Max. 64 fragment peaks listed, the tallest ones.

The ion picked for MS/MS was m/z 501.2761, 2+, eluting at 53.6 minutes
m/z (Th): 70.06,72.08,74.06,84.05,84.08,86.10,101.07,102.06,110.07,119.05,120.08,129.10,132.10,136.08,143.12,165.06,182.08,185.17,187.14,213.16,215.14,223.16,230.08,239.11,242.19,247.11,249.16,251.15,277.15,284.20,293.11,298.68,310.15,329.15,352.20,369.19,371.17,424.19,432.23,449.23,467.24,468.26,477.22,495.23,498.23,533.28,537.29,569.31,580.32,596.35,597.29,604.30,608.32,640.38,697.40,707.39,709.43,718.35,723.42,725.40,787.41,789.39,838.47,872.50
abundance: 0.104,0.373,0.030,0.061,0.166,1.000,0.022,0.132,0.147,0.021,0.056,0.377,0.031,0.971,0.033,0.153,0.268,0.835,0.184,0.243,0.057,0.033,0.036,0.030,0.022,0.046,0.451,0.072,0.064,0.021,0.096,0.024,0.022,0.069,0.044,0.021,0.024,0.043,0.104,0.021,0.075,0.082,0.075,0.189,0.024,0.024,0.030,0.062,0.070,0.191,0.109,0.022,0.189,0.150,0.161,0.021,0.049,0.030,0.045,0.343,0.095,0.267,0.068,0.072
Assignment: LVANATHIY 0.99
Molecular formula: C46H72N12O13
Calculated monoisotopic mass: 1000.5342 Da
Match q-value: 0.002
From protein: Patatin-like phospholipase domain-containing protein 2 (PNPLA2, Q96AD5)
Organism: Homo sapiens
Observed mass: 1000.538 Da
Peak annotations: imm. V (72.08) | imm. T (74.06) | imm. L/I (86.10) | imm. H (110.07) | imm. Y (136.08) | y1 (182.08) | a2 (185.17) | b2 (213.16) | internal HI-CO (223.16) | internal TH (239.11) | internal HI (251.15) | y2-H2O (277.15) | b3 (284.20) | internal ATH (310.15) | internal THI (352.20) | internal NATH (424.19) | y3 (432.23) | y4 (533.28) | y5 (604.30) | b7 (707.39) | y6 (718.35) | y7 (789.39)

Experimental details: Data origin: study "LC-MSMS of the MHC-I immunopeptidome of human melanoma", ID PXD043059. Organism(s): Homo sapiens. The study maps the MHC class I immunopeptidome of human melanoma to identify tumor antigens for immunotherapy. HLA class I-bound peptides were immunopurified and sequenced by LC-MS/MS, and the peptides were identified against sample-specific databases built from RNA-sequencing. The deposited runs come from several melanoma samples (cell lines or tumor tissues), each injected once or twice, with no treatment groups. The sample: extract: MHC class I immunoprecipitated peptides. The spectra come from peptides that were not subjected to protease digestion. Acquired on orbitrap.